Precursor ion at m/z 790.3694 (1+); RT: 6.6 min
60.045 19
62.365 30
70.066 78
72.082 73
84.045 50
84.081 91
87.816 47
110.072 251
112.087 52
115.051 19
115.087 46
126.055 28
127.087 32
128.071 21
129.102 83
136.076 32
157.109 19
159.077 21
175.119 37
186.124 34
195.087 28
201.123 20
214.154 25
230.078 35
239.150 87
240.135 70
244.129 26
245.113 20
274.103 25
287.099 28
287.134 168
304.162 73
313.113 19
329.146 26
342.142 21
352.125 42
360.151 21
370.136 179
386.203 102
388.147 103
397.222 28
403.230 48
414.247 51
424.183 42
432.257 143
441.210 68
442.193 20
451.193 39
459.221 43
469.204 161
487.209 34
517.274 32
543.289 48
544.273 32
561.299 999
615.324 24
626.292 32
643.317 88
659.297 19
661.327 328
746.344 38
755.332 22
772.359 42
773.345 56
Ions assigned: 304.162 [y2 +RE], 403.230 [y3 +V], 561.299 [y5 +GT], 115.051 [b2 +GG], 230.078 [b3 +D], 287.099 [b4 +G], 388.147 [b5 +T], 643.317 [b7 +VR], 543.289 [y5-H2O], 544.273 [y5-NH3], 659.297 [y6-NH3], 370.136 [b5-H2O], 469.204 [b6-H2O], 626.292 [b7-NH3], 360.151 [a5], 615.324 [a7], 772.359 [precursor-H2O], 773.345 [precursor-NH3], 159.077 [int. GT], 201.123 [int. TV], 274.103 [int. DGT], 414.247 [int. GTVR], 72.082 [imm V], 84.045 [imm E-H2O], 112.087 [imm R-NH3]
Proposed peptide: GGDGTVRE (prob. 99%)
Modifications: none; Error: +0.5 ppm; Backbone bonds with an ion: 6 of 7; Precursor neutral mass: 789.362 Da

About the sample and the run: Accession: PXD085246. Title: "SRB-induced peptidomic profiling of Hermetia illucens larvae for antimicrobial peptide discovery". In terms of species, the sample is from Hermetia illucens. Sample details: material: whole larvae; time: fifth-instar larvae, 24 h after challenge; treatment: untreated control; extract: 8 M urea lysate, ultrafiltration filtrate (peptides). No protease was used to prepare these peptides. Tandem mass spectra were obtained on Q Exactive HF-X by means of HCD fragmentation.